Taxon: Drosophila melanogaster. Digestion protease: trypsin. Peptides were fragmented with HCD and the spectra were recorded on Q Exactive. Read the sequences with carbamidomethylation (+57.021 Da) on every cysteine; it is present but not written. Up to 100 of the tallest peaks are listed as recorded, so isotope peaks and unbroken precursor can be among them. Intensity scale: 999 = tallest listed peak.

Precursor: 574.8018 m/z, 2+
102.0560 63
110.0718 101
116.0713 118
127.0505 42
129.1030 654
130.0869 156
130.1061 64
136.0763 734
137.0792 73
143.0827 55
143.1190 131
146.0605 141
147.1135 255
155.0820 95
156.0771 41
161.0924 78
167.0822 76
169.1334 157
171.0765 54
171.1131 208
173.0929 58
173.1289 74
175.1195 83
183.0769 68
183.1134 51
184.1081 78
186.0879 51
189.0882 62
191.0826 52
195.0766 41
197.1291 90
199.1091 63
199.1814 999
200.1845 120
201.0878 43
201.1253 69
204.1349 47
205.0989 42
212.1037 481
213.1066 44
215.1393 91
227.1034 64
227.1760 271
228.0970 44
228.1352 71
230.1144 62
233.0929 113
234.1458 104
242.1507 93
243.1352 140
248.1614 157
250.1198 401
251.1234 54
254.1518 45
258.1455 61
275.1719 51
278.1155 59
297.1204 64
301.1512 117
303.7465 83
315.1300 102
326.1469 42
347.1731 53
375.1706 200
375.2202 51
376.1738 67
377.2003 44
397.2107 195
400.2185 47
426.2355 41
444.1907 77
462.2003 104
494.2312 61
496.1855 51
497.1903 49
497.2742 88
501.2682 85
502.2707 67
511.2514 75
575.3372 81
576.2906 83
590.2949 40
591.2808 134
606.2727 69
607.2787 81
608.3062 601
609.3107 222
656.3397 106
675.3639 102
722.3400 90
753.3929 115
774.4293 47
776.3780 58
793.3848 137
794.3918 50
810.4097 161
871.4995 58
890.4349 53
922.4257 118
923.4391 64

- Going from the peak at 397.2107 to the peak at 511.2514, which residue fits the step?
  It works out to 114.0407, which fits asparagine (N) (residue mass 114.0429).

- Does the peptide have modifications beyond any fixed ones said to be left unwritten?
  No, there is none to report.

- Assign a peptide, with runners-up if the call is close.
    LLEANPNYSK (0.99)

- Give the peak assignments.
  imm E (102.0560), y1-H2O (129.1030), y1-NH3 (130.0869), y1-H2O M+1 (130.1061), imm Y (136.0763), imm Y M+1 (137.0792), y1 (147.1135), a2 (199.1814), a2 M+1 (200.1845), b2 (227.1760), y2 (234.1458), internal EAN-H2O (297.1204), internal EAN (315.1300), internal NPN (326.1469), y3 (397.2107), internal PNYS (462.2003), y4-NH3 (494.2312), y4 (511.2514), y5-H2O (590.2949), y5-NH3 (591.2808), y5 (608.3062), y5 M+1 (609.3107), y6 (722.3400), y7 (793.3848), y7 M+1 (794.3918), y8 (922.4257)